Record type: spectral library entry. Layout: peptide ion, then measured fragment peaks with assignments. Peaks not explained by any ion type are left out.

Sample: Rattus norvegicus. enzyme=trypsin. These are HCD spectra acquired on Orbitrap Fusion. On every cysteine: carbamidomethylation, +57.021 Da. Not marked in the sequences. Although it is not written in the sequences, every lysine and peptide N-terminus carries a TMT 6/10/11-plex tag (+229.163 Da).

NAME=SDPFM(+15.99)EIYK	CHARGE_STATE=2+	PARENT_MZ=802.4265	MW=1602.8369
MZ | I | ion
1223.65 | 2 | y8-CH4SO+
1172.62 | 1 | y7+
1164.58 | 3 | b8-CH4SO+
1108.62 | 28 | y7-CH4SO+
1011.57 | 3 | y6-CH4SO+
1001.51 | 6 | b7-CH4SO+
952.43 | 3 | b6+
888.43 | 17 | b6-CH4SO+
864.50 | 11 | y5-CH4SO+
781.47 | 8 | y4+
770.43 | 27 | p-CH4SO++
763.46 | 7 | y4-H2O+
759.39 | 8 | b5-CH4SO+
676.35 | 11 | b4+
652.42 | 14 | y3+
648.36 | 28 | a4+
539.34 | 28 | y2+
529.28 | 5 | b3+
521.21 | 2 | int. PFM(+15.99)E
501.29 | 1 | a3+
432.23 | 100 | b2+
414.22 | 6 | b2-H2O+
404.23 | 5 | a2+
392.16 | 2 | int. PFM(+15.99)
376.28 | 23 | y1+
360.16 | 3 | int. DPF
317.20 | 14 | b1+
289.21 | 9 | a1+
230.17 | 55 | cleaved tag
136.08 | 2 | Y immonium
120.08 | 4 | F immonium
Posterior probability: 99%